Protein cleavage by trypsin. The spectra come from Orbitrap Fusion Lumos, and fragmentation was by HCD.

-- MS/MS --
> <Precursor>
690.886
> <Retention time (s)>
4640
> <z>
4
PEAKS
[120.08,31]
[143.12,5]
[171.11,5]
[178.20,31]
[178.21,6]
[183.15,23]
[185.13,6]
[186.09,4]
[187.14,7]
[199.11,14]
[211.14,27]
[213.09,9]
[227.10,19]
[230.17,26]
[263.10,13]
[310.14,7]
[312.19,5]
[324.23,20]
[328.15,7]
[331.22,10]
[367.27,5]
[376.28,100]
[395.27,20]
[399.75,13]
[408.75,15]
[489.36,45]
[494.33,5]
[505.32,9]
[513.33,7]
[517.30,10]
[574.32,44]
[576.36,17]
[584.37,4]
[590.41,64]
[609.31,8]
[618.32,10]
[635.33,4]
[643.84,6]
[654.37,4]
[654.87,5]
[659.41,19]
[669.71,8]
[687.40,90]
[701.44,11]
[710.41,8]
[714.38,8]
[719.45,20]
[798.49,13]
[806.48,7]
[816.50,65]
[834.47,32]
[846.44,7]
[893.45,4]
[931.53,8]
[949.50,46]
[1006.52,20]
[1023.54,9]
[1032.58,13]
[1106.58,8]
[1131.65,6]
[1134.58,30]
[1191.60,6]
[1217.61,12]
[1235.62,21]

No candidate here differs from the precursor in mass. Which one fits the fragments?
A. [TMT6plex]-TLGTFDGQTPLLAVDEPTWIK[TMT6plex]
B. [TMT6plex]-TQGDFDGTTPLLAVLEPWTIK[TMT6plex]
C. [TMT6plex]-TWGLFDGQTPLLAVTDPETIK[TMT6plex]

C, namely [TMT6plex]-TWGLFDGQTPLLAVTDPETIK[TMT6plex]. b and y ions matched in the spectrum: 3 for A, 4 for B and 18 for C.

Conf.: 0.99
Matched peaks:
- immonium F, 120.08
- internal GL-CO, 143.12
- internal GL, 171.11
- internal PL-CO, 183.15
- internal LA, 185.13
- internal GQ, 186.09
- internal TP, 199.11
- internal PL, 211.14
- internal DP, 213.09
- internal PE, 227.10
- cleaved tag, 230.17
- internal FD, 263.10
- internal PET-H2O, 310.14
- internal TPL, 312.19
- internal PLL, 324.23
- internal PET, 328.15
- b1, 331.22
- y1, 376.28
- internal PLLA, 395.27
- y5-H2O^2, 399.75
- y5^2, 408.75
- y2, 489.36
- internal PLLAV, 494.33
- b2, 517.30
- b3, 574.32
- y3, 590.41
- a4, 659.41
- b4, 687.40
- y4-H2O, 701.44
- y4, 719.45
- y5-H2O, 798.49
- a5, 806.48
- y5, 816.50
- b5, 834.47
- y6, 931.53
- b6, 949.50
- b7, 1006.52
- y7, 1032.58
- a8, 1106.58
- y8, 1131.65
- b8, 1134.58
- b9-H2O, 1217.61
- b9, 1235.62